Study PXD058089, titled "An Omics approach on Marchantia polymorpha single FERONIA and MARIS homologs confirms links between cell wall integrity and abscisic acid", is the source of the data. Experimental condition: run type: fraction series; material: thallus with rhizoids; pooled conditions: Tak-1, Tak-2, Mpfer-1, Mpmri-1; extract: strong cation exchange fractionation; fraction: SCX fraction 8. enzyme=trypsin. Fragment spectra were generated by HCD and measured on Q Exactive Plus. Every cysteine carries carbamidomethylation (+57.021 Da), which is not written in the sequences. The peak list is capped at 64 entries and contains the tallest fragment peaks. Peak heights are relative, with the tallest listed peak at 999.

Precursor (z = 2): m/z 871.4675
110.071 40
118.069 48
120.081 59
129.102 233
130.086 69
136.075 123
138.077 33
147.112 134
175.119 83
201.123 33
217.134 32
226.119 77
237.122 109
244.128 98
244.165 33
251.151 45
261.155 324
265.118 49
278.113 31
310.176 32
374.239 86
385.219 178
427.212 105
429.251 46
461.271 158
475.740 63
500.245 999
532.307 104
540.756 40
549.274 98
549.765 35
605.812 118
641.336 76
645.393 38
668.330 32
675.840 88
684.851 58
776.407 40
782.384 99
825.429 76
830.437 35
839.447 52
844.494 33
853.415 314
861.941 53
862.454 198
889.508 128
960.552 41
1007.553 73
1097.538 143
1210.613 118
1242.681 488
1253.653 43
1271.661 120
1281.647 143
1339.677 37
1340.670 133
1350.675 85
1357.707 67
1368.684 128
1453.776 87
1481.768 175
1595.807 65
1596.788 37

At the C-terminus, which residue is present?
Lysine, K.

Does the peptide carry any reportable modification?
Modifications to report: none.

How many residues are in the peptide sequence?
The peptide is 16 residues long.

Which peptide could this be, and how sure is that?
RLDDPANAPFLASINK
Est. probability: 99%

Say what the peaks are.
120.081 [imm F], 129.102 [y1-H2O], 130.086 [y1-NH3], 147.112 [y1], 201.123 [internal-SI], 244.128 [y2-NH3], 261.155 [y2], 374.239 [y3], 385.219 [b3], 427.212 [b8^2], 429.251 [internal-APFL], 461.271 [y4], 475.740 [b9^2], 500.245 [b4], 532.307 [y5], 540.756 [b10-NH3^2], 549.274 [b10^2], 605.812 [b11^2], 641.336 [b12^2], 645.393 [y6], 668.330 [b6], 675.840 [b13-H2O^2], 684.851 [b13^2], 782.384 [b7], 853.415 [b8], 862.454 [parent-H2O^2], 889.508 [y8], 960.552 [y9], 1097.538 [b10], 1210.613 [b11], 1242.681 [y12], 1253.653 [a12], 1281.647 [b12], 1339.677 [y13-H2O], 1340.670 [y13-NH3], 1350.675 [b13-H2O], 1357.707 [y13], 1368.684 [b13], 1453.776 [a14], 1481.768 [b14], 1595.807 [b15]

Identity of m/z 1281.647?
m/z 1281.647 is identified as b12, representing the first 12 residues (RLDDPANAPFLA), charge 1+.